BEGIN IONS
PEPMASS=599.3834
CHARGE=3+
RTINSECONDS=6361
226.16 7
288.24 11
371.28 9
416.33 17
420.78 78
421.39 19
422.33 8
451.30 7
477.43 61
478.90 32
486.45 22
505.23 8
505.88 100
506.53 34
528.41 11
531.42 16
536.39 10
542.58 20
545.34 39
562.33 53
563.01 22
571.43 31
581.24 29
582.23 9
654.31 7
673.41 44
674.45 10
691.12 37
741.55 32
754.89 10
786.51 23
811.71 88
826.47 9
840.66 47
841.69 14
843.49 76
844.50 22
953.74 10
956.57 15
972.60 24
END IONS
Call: [TMTpro]-LIPLVLGLQEQLR, probability 0.99
Modified residues: a TMTpro tag on the N-terminus | Molecular formula: C77[13C]7H147N19[15N]2O21 | Monoisotopic mass: 1795.1256 Da | Share of listed intensity explained: 70% | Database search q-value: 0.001 | Species: Homo sapiens | Measured neutral mass: 1795.128 Da
Interpreted peaks:
288.24  y2
416.33  y3
545.34  y4
673.41  y5
786.51  y6
843.49  y7
956.57  y8
478.90  y8++
531.42  b2
741.55  b4
371.28  b4++
840.66  b5
953.74  b6
477.43  b6++
505.88  b7++
562.33  b8++
691.12  b10++
754.89  b11++
811.71  b12++
826.47  y7-NH3
528.41  y9++ or y4-NH3
674.45  y5 isotope
841.69  b5 isotope
844.50  y7 isotope

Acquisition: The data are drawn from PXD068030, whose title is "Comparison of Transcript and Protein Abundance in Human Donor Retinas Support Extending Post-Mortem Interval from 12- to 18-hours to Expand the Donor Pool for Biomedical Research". In terms of species, the sample is from Homo sapiens. Sample details: material: retina (macular punch inferior to fovea); mixed in multiplex: post-mortem interval 12 h and 18 h, 7 donors; fraction: high pH fraction 40% acetonitrile. Enzyme used for proteolysis: trypsin. Note that the data were acquired on Orbitrap Eclipse with CID fragmentation. Expect fragment mass errors of up to 0.5 m/z.